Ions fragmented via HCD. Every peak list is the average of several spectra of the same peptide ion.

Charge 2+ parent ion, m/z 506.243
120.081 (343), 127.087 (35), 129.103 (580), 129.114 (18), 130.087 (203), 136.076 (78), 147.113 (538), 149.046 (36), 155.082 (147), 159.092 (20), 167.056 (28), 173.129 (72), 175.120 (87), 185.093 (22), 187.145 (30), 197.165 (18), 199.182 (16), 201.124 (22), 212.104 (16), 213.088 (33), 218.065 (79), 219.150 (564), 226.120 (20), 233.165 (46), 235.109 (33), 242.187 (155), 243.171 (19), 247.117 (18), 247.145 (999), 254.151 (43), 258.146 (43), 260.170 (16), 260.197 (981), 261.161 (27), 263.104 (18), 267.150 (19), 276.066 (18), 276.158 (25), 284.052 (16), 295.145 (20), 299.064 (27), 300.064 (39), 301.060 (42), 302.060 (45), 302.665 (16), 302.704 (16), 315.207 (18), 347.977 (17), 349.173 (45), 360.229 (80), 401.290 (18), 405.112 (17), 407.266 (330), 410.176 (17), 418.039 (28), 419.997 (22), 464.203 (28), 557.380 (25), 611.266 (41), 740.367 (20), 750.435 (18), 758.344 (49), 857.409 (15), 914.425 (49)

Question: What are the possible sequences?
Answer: PGVFFDSDK (very high, 99%)

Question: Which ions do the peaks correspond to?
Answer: [(147.113, "y1"), (349.173, "y3"), (464.203, "y4"), (611.266, "y5"), (758.344, "y6"), (857.409, "y7"), (914.425, "y8"), (155.082, "b2"), (254.151, "b3"), (129.103, "y1-18"), (130.087, "y1-17"), (127.087, "a2"), (410.176, "int FFD"), (120.081, "F immonium")]

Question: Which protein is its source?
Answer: DNA-directed RNA polymerase subunit beta (rpoB, P0A8V2), residues 153 to 161.

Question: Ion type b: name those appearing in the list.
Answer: b2 and b3.